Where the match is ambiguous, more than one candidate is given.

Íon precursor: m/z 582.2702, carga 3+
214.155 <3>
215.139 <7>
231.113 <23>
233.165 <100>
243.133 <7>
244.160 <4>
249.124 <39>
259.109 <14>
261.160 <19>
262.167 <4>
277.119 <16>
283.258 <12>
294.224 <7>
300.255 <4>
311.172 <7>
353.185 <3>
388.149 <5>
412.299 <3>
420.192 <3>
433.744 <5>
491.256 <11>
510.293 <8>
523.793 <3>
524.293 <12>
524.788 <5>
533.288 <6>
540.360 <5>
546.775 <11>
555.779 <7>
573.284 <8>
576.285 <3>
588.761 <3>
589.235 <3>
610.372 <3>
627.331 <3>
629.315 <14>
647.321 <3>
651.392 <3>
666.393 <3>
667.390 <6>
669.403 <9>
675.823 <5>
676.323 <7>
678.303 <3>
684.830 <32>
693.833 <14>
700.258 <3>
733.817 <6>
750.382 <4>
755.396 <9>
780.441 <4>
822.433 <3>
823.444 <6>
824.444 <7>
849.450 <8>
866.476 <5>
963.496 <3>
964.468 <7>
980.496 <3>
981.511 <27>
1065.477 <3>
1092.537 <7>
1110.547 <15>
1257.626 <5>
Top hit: FIEFEDS[Phospho]QEQEK[Label:2H(4)]K[Label:2H(4)]
Confidence in the match: 99%
Chemical formula: C73H102[2H]8N17O30P | Intensity explained: 61% | Bond coverage: 7 of 12 | From protein: C-Jun-amino-terminal kinase-interacting protein 4 (SPAG9, O60271) | Location: 103-115 | Protein's organism: Homo sapiens | Measured neutral mass: 1743.789 Da | Residues the ladder does not order: F1-I2, F4-D6, S7-Q8
Annotated peaks:
233.165,a2
249.124,internal EF-CO
981.511,y8-H3PO4
261.160,b2
277.119,internal EF
1110.547,y9-H3PO4
629.315,y10-H3PO4++
259.109,internal EF-H2O
693.833,y11-H3PO4++
283.258,y2
491.256,y8-H3PO4++
669.403,y5
555.779,y9-H3PO4++
964.468,y7
243.133,internal IE
215.139,internal IE-CO
733.817,y11-H2O++
433.744,y7-H3PO4++
866.476,y7-H3PO4
1257.626,y10-H3PO4
540.360,y4
780.441,y6-NH3
750.382,y12-H3PO4++
262.167,y4-NH3++
412.299,y3
678.303,y10++
651.392,y5-H2O

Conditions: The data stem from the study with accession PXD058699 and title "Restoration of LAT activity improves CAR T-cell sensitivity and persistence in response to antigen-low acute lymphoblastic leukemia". The analysed material came from Homo sapiens. Conditions of this sample: strain: Jurkat (CD22BBz CAR clone) co-incubated with NALM6; material: cells; time: 15 min co-incubation; extract: phosphopeptides (TiO2 and Fe-NTA enrichment); fraction: high pH fraction 5. The peptides result from digestion with trypsin. Instrument and fragmentation method: Q Exactive HF-X, HCD.